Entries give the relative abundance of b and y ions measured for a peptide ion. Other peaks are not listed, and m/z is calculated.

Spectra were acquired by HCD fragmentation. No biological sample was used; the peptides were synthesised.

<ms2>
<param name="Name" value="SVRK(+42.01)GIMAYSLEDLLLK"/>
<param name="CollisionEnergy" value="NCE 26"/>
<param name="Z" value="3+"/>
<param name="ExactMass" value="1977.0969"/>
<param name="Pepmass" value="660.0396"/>
<mzs>147.113 260.197 342.214 407.734 443.252 465.779 547.311 568.300 601.392 683.420 730.435 746.877 814.460 843.519 885.497 930.551 1048.561 1093.614 1164.651 1295.692</mzs>
<intensities>8.0 8.0 10.0 5.0 30.0 6.0 7.0 9.0 8.0 37.0 58.0 7.0 43.0 51.0 53.0 100.0 11.0 55.0 35.0 6.0</intensities>
<ann>"y1" "y2" "b6^2" "b7^2" "b8^2" "y8^2" "y9^2" "b10^2" "y5" "b6" "y6" "b13^2" "b7" "y7" "b8" "y8" "b9" "y9" "y10" "y11"</ann>
</ms2>

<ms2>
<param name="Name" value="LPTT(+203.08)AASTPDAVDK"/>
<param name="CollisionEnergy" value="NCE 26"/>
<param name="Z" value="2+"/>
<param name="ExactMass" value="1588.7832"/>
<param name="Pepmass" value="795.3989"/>
<mzs>147.113 211.144 262.140 312.192 361.208 432.245 644.325 687.356 738.857 745.373 832.405 903.442 974.479 1379.654</mzs>
<intensities>12.0 33.0 40.0 24.0 6.0 25.0 61.0 4.0 6.0 38.0 75.0 100.0 63.0 5.0</intensities>
<ann>"y1" "b2" "y2" "b3" "y3" "y4" "y6" "b5" "y13^2" "y7" "y8" "y9" "y10" "y12"</ann>
</ms2>

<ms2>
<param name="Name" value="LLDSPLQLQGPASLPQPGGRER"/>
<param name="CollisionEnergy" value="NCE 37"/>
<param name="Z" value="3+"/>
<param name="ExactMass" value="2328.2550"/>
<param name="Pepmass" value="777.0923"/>
<mzs>175.119 227.175 304.162 336.183 342.202 400.212 429.234 448.738 460.263 505.281 517.284 526.287 548.797 574.306 584.315 632.841 639.371 661.352 671.358 725.381 767.430 781.924 799.417 845.953 896.470 902.495 951.021 994.537 1009.554 1052.051 1096.586 1108.593 1167.623 1264.676 1321.697 1449.756 1562.840</mzs>
<intensities>40.0 51.0 10.0 16.0 30.0 2.0 8.0 28.0 2.0 8.0 3.0 8.0 10.0 4.0 3.0 37.0 3.0 90.0 38.0 47.0 4.0 76.0 5.0 45.0 51.0 32.0 100.0 94.0 7.0 71.0 8.0 17.0 3.0 7.0 14.0 5.0 2.0</intensities>
<ann>"y1" "b2" "y2" "y6^2" "b3" "y7^2" "b4" "y8^2" "y3" "y9^2" "y4" "b5" "y10^2" "y5" "y11^2" "y12^2" "b6" "y13^2" "y6" "y14^2" "b7" "y15^2" "y7" "y16^2" "y8" "y17^2" "y18^2" "y19^2" "y9" "y20^2" "y10" "y21^2" "y11" "y12" "y13" "y14" "y15"</ann>
</ms2>

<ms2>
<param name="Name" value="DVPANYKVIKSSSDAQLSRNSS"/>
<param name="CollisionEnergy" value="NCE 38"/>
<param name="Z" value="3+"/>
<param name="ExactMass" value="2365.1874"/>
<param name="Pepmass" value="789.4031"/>
<mzs>106.050 193.082 215.103 312.155 463.226 550.258 663.342 683.831 740.374 789.908 791.401 853.955 862.438 935.487 977.465 992.508 1028.027 1064.497 1076.553 1151.529 1238.561 1366.656 1479.740 1578.808</mzs>
<intensities>6.0 5.0 33.0 9.0 26.0 74.0 73.0 24.0 9.0 15.0 50.0 16.0 100.0 11.0 37.0 9.0 11.0 30.0 27.0 39.0 76.0 32.0 9.0 6.0</intensities>
<ann>"y1" "y2" "b2" "b3" "y4" "y5" "y6" "y13^2" "y14^2" "y15^2" "y7" "y16^2" "y8" "y17^2" "y9" "y18^2" "y19^2" "y10" "y20^2" "y11" "y12" "y13" "y14" "y15"</ann>
</ms2>